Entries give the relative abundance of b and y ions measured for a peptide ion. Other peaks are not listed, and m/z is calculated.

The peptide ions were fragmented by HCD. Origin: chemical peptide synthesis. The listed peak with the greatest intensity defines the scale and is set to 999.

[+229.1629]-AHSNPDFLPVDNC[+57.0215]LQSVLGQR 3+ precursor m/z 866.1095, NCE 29
175.119/50 = y(1)
303.178/20 = y(2)
320.174/70 = b(4)++
360.199/180 = y(3)
368.701/20 = b(5)++
426.214/769 = b(6)++
438.266/40 = b(2)
473.283/140 = y(4)
499.748/999 = b(7)++
525.298/40 = b(3)
556.290/380 = b(8)++
572.352/50 = y(5)
604.817/60 = b(9)++
639.341/200 = b(4)
654.351/20 = b(10)++
659.383/180 = y(6)
711.864/50 = b(11)++
743.378/659 = y(13)++
768.886/40 = b(12)++
787.442/180 = y(7)
799.920/70 = y(14)++
848.901/70 = b(13)++
851.421/110 = b(6)
900.526/110 = y(8)
905.443/50 = b(14)++
969.472/40 = b(15)++
998.489/190 = b(7)
1012.989/10 = b(16)++
1060.557/60 = y(9)
1062.523/30 = b(17)++
1111.573/500 = b(8)
1119.065/10 = b(18)++
1174.600/100 = y(10)
1289.627/150 = y(11)
1307.695/20 = b(10)
1388.695/50 = y(12)
1485.748/529 = y(13)
1598.832/10 = y(14)

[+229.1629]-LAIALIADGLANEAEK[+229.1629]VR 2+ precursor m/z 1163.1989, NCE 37
175.119/130 = y(1)
274.187/30 = y(2)
343.254/500 = b(1)
414.291/889 = b(2)
527.375/719 = b(3)
598.413/959 = b(4)
631.445/160 = y(3)
658.380/210 = y(10)++
711.497/869 = b(5)
715.894/10 = y(11)++
751.412/20 = y(12)++
760.488/30 = y(4)
807.954/10 = y(13)++
824.581/420 = b(6)
831.525/190 = y(5)
864.496/20 = y(14)++
895.618/170 = b(7)
900.015/30 = y(15)++
956.557/30 = y(16)++
960.568/60 = y(6)
992.075/60 = y(17)++
1010.645/400 = b(8)
1026.609/40 = b(16)++
1067.666/80 = b(9)
1074.610/100 = y(7)
1076.143/50 = b(17)++
1145.648/200 = y(8)
1180.750/60 = b(10)
1251.787/40 = b(11)
1258.732/50 = y(9)
1315.753/999 = y(10)
1365.830/20 = b(12)
1430.780/210 = y(11)
1494.873/30 = b(13)
1501.817/450 = y(12)
1565.910/10 = b(14)
1614.901/260 = y(13)
1694.953/20 = b(15)
1727.985/140 = y(14)
1799.022/200 = y(15)
1912.106/50 = y(16)
1983.144/50 = y(17)

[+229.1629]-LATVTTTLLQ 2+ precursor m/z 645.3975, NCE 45
147.076/689 = y(1)
260.160/140 = y(2)
343.254/330 = b(1)
414.291/390 = b(2)
515.339/999 = b(3)
614.407/759 = b(4)
715.455/330 = b(5)
816.503/110 = b(6)
917.551/40 = b(7)

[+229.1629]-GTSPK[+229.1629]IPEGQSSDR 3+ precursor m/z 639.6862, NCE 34
175.119/639 = y(1)
287.192/40 = b(1)
290.146/20 = y(2)
388.239/60 = b(2)
438.196/60 = y(8)++
464.210/30 = y(4)
465.295/400 = b(5)++
475.271/90 = b(3)
521.837/999 = b(6)++
570.363/20 = b(7)++
634.884/420 = b(8)++
649.290/240 = y(6)
663.395/80 = b(9)++
721.894/120 = y(11)++
727.424/90 = b(10)++
765.410/50 = y(12)++
770.940/60 = b(11)++
778.333/30 = y(7)
814.456/40 = b(12)++
815.934/30 = y(13)++
871.970/519 = b(13)++
875.385/380 = y(8)
988.469/30 = y(9)
1042.666/30 = b(6)

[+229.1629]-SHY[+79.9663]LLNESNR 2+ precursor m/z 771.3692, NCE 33
175.119/999 = y(1)
289.162/110 = y(2)
317.202/699 = b(1)
376.194/729 = y(3)
454.261/310 = b(2)
505.237/280 = y(4)
519.255/120 = b(6)++
583.776/140 = b(7)++
613.272/250 = y(9)++
619.279/360 = y(5)
684.313/100 = b(9)++
697.291/240 = b(3)
732.363/300 = y(6)
810.375/180 = b(4)
845.448/270 = y(7)
923.459/260 = b(5)
1037.502/150 = b(6)
1088.477/210 = y(8)
1166.544/330 = b(7)
1225.536/310 = y(9)
1253.577/90 = b(8)
1367.619/280 = b(9)

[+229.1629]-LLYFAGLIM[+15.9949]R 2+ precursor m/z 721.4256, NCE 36
175.119/383 = y(1)
343.254/680 = b(1)
456.338/542 = b(2)
619.402/446 = b(3)
676.381/42 = y(6)
766.470/393 = b(4)
823.449/85 = y(7)
837.507/255 = b(5)
894.529/999 = b(6)
986.513/117 = y(8)
1007.613/839 = b(7)
1099.597/96 = y(9)
1120.697/298 = b(8)

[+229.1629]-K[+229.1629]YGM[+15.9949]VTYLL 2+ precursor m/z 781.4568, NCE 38
132.102/15 = y(1)
245.186/169 = y(2)
477.778/338 = b(4)++
527.312/369 = b(5)++
577.836/999 = b(6)++
587.428/138 = b(1)
659.367/476 = b(7)++
715.910/123 = b(8)++
750.491/31 = b(2)
807.513/46 = b(3)
954.548/31 = b(4)
1053.617/31 = b(5)
1154.664/46 = b(6)

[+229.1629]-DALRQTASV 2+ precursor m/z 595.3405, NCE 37
118.086/185 = y(1)
205.118/851 = y(2)
276.155/74 = y(3)
343.213/740 = b(4)++
345.197/888 = b(1)
407.243/259 = b(5)++
416.234/555 = b(2)
457.766/333 = b(6)++
493.285/555 = b(7)++
529.318/777 = b(3)
536.801/888 = b(8)++
661.363/111 = y(6)
685.419/222 = b(4)
774.447/111 = y(7)
845.484/999 = y(8)

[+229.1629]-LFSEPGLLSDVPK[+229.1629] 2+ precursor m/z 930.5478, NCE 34
343.254/270 = b(1)
376.276/170 = y(1)
473.328/999 = y(2)
490.323/190 = b(2)
572.397/430 = y(3)
577.355/150 = b(3)
577.853/40 = y(9)++
687.424/50 = y(4)
706.397/609 = b(4)
774.456/110 = y(5)
803.450/30 = b(5)
860.472/70 = b(6)
887.540/90 = y(6)
973.556/110 = b(7)
1000.624/30 = y(7)
1057.646/30 = y(8)
1086.640/90 = b(8)
1154.698/330 = y(9)
1173.672/20 = b(9)
1283.741/20 = y(10)
1288.699/350 = b(10)
1370.773/50 = y(11)
1387.767/130 = b(11)
1517.841/30 = y(12)

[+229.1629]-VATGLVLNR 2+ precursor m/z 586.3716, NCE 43
175.119/629 = y(1)
289.162/80 = y(2)
329.239/380 = b(1)
400.276/180 = b(2)
402.246/100 = y(3)
501.314/190 = y(4)
558.345/589 = b(4)
614.398/30 = y(5)
671.420/999 = y(6)
770.497/430 = b(6)
772.468/130 = y(7)
843.505/390 = y(8)
883.581/60 = b(7)

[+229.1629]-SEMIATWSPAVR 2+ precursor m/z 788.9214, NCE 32
175.119/999 = y(1)
274.187/70 = y(2)
317.202/360 = b(1)
442.277/330 = y(4)
446.245/759 = b(2)
529.309/260 = y(5)
577.285/709 = b(3)
690.369/659 = b(4)
715.389/250 = y(6)
761.406/769 = b(5)
816.436/370 = y(7)
862.454/679 = b(6)
887.473/759 = y(8)
1000.557/410 = y(9)
1048.533/220 = b(7)
1131.598/440 = y(10)
1135.566/539 = b(8)
1260.641/210 = y(11)
1303.655/180 = b(10)
1402.724/260 = b(11)

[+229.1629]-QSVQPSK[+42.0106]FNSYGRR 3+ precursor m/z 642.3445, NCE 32
120.081/100 = imm. F
175.119/440 = y(1)
194.624/10 = y(3)++
276.156/60 = y(4)++
319.672/80 = y(5)++
358.229/270 = b(1)
376.694/50 = y(6)++
388.242/30 = y(3)
445.261/250 = b(2)
450.228/80 = y(7)++
513.793/20 = b(7)++
535.281/90 = y(8)++
544.329/579 = b(3)
551.305/40 = y(4)
578.797/30 = y(9)++
627.323/390 = y(10)++
638.337/90 = y(5)
672.388/999 = b(4)
691.352/70 = y(11)++
740.886/70 = y(12)++
752.380/80 = y(6)
784.402/270 = y(13)++
856.473/130 = b(6)
875.957/210 = b(13)++
899.448/70 = y(7)
1026.578/80 = b(7)
1253.639/30 = y(10)

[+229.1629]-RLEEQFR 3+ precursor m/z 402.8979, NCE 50
175.119/999 = y(1)
193.639/320 = b(1)++
250.181/30 = b(2)++
314.703/220 = b(3)++
322.187/240 = y(2)
379.224/40 = b(4)++
386.271/70 = b(1)
450.246/120 = y(3)
499.355/20 = b(2)
579.289/90 = y(4)
628.398/20 = b(3)
708.331/50 = y(5)
757.441/20 = b(4)
821.415/40 = y(6)